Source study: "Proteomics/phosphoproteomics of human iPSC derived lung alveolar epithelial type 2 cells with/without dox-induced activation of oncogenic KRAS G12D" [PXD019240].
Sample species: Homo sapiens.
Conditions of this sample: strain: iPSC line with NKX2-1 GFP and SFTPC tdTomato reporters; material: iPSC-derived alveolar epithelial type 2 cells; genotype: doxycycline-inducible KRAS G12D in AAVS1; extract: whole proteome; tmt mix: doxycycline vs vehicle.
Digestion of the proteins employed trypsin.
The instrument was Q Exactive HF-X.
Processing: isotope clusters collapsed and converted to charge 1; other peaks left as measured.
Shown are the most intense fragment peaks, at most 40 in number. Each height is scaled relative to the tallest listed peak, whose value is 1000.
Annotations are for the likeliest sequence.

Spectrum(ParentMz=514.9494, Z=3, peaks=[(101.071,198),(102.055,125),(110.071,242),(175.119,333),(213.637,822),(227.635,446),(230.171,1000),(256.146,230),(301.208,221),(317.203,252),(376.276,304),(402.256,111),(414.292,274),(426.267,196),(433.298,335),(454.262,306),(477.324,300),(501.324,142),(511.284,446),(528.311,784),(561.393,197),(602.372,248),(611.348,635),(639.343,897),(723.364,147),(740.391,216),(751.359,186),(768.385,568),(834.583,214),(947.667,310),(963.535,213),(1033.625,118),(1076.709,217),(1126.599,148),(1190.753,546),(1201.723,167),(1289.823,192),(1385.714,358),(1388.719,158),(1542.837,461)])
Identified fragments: 102.055 imm E | 175.119 y1 | 230.171 whole tag | 611.348 b6-18^2 | 963.535 b4 | 1126.599 b5 | 1542.837 precursor
Peptide call: [TMT6plex]-C[Carbamidomethyl]SK[TMT6plex]EYLER, 90%
Calculated monoisotopic mass: 1541.8278 Da
Mass error: -0.9 ppm
Intensity explained: 22%
Cleavages seen: 3 of 7
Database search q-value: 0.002
Taxon: Homo sapiens
Precursor neutral mass: 1541.826 Da
Order not fixed by the main ion series: C1-E4, L6-E7